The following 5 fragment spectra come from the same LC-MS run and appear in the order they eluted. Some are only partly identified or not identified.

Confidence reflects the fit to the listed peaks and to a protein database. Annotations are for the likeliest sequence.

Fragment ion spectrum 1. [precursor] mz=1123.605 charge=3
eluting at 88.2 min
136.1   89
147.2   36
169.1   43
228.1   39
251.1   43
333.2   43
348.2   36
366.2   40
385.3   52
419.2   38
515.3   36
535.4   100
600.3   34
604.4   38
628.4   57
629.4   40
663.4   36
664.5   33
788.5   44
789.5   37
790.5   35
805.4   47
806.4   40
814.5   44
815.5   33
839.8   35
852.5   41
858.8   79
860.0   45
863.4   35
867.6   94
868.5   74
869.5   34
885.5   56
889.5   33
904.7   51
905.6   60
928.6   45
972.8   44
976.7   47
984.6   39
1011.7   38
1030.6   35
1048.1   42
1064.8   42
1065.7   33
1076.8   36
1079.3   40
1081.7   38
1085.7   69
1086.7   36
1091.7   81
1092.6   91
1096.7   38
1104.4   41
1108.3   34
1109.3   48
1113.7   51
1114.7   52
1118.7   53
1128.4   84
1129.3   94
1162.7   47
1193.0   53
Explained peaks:
y5	535.4
y10	1091.7
y8	905.6
b6	628.4
b9	885.5
y23²⁺	1193.0
b11	1113.7
y11	1162.7
y18²⁺	928.6
b8	814.5
b22²⁺	1104.4
b10	984.6
y1	147.2
b5	515.3
y6	663.4
Leading candidate: GKTDLISVAVEPTDSPVIAQ[Deamidated]ALAGEEIKPGPHK [60%]; or GKTDLISVAVEPTDSPVIAQALAGEEIKPGPHK selected as M+1 [15%]
Either deamidation, or the instrument picked a heavier isotope.

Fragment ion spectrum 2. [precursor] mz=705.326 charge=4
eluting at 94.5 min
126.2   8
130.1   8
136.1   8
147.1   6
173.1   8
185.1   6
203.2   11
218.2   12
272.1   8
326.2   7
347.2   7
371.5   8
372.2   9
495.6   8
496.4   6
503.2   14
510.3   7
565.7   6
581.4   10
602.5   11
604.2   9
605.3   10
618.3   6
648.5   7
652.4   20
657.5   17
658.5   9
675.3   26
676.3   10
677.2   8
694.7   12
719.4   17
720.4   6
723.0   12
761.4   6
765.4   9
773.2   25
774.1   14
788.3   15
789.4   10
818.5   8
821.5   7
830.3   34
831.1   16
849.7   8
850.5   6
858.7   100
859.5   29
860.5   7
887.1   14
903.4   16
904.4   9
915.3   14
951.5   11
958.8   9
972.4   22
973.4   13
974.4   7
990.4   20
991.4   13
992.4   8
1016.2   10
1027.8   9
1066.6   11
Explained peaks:
y16²⁺	858.7
y15²⁺	830.3
b6	675.3
b9-H2O	972.4
b9	990.4
y6	652.4
b8	903.4
b7	788.3
b4	503.2
y17²⁺	915.3
b9 iso1	991.4
y13²⁺	723.0
y2	218.2
y11²⁺	602.5
y9	951.5
y10	1066.6
y5	581.4
b6 iso1	676.3
y19²⁺	1016.2
b19²⁺	1027.8
y7	765.4
b3	372.2
y18²⁺	958.8
b8 iso1	904.4
y8-H2O	818.5
y1-NH3	130.1
Y immonium	136.1
y3	347.2
y4	510.3
y1	147.1
b5	618.3
Leading candidate: HCMMN[+0.9840]GLDSIGLTLQHDDAIAAYEAK [90%]

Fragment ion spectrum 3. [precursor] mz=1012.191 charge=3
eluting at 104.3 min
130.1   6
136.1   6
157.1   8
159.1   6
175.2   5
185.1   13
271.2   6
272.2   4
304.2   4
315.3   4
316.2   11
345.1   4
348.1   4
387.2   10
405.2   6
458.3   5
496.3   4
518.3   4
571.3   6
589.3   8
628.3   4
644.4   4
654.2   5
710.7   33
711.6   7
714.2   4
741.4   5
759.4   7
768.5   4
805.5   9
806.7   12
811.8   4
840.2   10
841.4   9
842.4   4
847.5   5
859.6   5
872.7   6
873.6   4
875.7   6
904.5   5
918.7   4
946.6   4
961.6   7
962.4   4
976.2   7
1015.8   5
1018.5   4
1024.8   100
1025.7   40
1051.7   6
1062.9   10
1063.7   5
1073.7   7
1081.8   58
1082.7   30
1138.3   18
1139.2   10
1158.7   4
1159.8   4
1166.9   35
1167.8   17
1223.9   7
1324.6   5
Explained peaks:
y19²⁺	1024.8
y20²⁺	1081.8
y22²⁺	1166.9
y12²⁺	710.7
b2	185.1
b3	316.2
b4	387.2
y15²⁺	840.2
a2 or y1-H2O	157.1
b6	589.3
y18²⁺	976.2
b8	759.4
y23²⁺	1223.9
b6-H2O	571.3
y16²⁺	875.7
y9	1051.7
y1	175.2
b8-H2O	741.4
y2	304.2
Leading candidate: AIMASDLGLN[Deamidated]PNSAGSDIRVPLPPLTEER [35%]; or AIMASDLGLNPN[Deamidated]SAGSDIRVPLPPLTEER [35%]; or AIMASDLGLNPNSAGSDIRVPLPPLTEER selected as M+1 [15%]

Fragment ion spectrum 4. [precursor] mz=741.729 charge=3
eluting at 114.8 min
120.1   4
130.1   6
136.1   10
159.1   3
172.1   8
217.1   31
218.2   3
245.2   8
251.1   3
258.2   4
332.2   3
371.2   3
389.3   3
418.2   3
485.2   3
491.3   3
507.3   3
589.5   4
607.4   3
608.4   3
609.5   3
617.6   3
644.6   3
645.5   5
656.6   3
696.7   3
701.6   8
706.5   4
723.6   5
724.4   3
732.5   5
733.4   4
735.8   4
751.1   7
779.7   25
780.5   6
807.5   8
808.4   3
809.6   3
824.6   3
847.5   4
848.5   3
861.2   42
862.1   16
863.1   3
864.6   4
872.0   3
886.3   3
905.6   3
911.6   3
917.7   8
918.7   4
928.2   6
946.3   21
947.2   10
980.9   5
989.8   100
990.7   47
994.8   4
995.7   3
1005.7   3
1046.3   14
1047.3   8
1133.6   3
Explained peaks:
y17²⁺	989.8
y14²⁺	861.2
a2	217.1
y13²⁺	779.7
y16²⁺	946.3
y18²⁺	1046.3
Y immonium	136.1
b2	245.2
y10²⁺	645.5
b4	389.3
y9	1133.6
b4-H2O	371.2
b3	332.2
y3-NH3	418.2
Leading candidate: MLSGLYGVLRPLDLMQ[Deamidated]PYR [60%]; or MLSGLYGVLRPLDLMQPYR selected as M+1 [25%]
Either deamidation, or the instrument picked a heavier isotope.

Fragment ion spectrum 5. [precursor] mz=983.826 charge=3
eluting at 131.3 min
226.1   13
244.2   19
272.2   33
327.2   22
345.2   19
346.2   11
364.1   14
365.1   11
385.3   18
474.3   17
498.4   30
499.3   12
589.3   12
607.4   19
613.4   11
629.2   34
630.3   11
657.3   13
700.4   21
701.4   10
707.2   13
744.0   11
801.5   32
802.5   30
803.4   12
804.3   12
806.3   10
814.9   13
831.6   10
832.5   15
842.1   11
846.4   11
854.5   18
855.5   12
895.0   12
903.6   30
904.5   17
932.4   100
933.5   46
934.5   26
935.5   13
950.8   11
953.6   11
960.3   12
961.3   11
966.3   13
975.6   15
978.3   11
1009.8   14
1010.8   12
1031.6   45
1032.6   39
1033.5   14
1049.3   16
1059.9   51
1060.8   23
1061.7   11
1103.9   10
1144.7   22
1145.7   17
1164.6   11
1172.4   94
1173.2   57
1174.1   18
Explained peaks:
y8	932.4
y21²⁺	1172.4
y19²⁺	1059.9
y8 iso1	933.5
y9	1031.6
y2	272.2
y7	801.5
y4	498.4
b17²⁺	903.6
b4-H2O	327.2
y10	1144.7
y6	700.4
b6	607.4
b4	345.2
b3	244.2
y3	385.3
b5-H2O	474.3
y10 iso1	1145.7
y17²⁺	975.6
b8	832.5
b19²⁺	1009.8
b3-H2O	226.1
y4 iso1	499.3
y5	613.4
y6 iso1	701.4
Leading candidate: SGVTFDPQPALQQGELDLVMTSDILPR with a sodium ion in place of a proton (+21.982 Da) (unlocalised) [90%]

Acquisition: Enzyme: trypsin. Acquisition: HCD on Orbitrap Fusion. Expect fragment mass errors of up to 0.5 m/z.